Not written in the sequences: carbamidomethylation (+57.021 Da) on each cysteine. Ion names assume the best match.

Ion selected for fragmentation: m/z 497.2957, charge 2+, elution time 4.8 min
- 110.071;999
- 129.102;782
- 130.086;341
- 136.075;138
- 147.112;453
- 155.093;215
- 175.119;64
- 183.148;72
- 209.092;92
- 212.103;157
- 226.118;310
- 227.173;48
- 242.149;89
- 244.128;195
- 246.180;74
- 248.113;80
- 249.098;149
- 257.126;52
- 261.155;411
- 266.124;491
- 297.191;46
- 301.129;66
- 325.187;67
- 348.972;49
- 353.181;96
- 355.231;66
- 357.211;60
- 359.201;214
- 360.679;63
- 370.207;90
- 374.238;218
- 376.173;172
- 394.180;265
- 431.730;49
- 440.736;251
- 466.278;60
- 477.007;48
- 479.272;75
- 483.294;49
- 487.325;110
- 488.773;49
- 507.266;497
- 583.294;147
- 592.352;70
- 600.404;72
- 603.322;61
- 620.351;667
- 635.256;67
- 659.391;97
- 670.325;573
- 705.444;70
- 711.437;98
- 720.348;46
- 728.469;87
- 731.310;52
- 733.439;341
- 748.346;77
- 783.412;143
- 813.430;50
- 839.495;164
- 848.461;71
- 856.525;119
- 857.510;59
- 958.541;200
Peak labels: 110.071 [immonium H], 129.102 [y1-H2O], 620.351 [b5], 507.266 [b4], 266.124 [b2], 147.112 [y1], 261.155 [y2], 733.439 [b6], 130.086 [y1-NH3], 394.180 [b3], 374.238 [y3], 244.128 [y2-NH3], 376.173 [b3-H2O], 839.495 [y7-NH3], 249.098 [b2-NH3], 856.525 [y7], 487.325 [y4], 711.437 [y6-NH3], 370.207 [internal QQL], 242.149 [internal QL], 728.469 [y6], 248.113 [b2-H2O], 479.272 [a4], 600.404 [y5], 592.352 [a5], 705.444 [a6], 355.231 [internal QLL], 603.322 [b5-NH3], 357.211 [y3-NH3], 257.126 [internal QQ], 488.773 [prec-NH3 2+], 483.294 [internal QQLL], 227.173 [internal LL]
Best hit: HQQLLLNK - confident
Modifications: none
Chemical formula: C44H76N14O12
Explained intensity: 67%
Bond coverage: 7 of 7
Precursor neutral mass: 992.577 Da
Stretches of unproven order: none

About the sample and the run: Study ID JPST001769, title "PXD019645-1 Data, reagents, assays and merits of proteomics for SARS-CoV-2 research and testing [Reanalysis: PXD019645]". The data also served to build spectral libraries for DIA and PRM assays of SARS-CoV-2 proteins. Digestion enzyme: trypsin. The instrument used was Orbitrap Fusion Lumos.